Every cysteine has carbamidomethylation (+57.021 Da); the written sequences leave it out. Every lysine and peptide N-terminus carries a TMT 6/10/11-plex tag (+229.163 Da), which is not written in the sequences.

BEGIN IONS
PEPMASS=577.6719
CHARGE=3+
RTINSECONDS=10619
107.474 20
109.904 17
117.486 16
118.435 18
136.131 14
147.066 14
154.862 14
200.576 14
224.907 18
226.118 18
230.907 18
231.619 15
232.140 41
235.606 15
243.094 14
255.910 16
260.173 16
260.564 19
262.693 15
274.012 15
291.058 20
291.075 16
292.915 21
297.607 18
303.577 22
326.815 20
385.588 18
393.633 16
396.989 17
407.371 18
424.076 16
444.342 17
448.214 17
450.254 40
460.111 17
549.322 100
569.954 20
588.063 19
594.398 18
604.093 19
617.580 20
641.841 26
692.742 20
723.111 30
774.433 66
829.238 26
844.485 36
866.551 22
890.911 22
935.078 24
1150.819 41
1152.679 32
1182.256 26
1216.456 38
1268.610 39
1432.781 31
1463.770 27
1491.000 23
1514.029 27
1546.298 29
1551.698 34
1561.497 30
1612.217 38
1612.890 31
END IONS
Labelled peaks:
- 549.322: b3
- 774.433: b5
- 232.140: y2
- 450.254: b2
- 844.485: y8
- 448.214: y4
Top hit: YGVPQIAVIITDGR
Reliability: fairly confident, 90%
Runners-up: none close
Molecular formula: C76[13C]4H132N19[15N]O22
Mass error: +0.5 ppm
Backbone bonds with an ion: 6 of 13
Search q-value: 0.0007
Observed mass: 1729.994 Da

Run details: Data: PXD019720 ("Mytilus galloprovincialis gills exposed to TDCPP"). Taxon: Mytilus galloprovincialis. Sample conditions: run type: fraction series; material: gills; mixed conditions: control, solvent control (acetone) and TDCPP 10 µg/L at 7 and 28 days; extract: high pH reversed-phase peptide fraction; fraction: fraction 6. Digestion enzyme: trypsin. Instrument | LTQ Orbitrap Elite.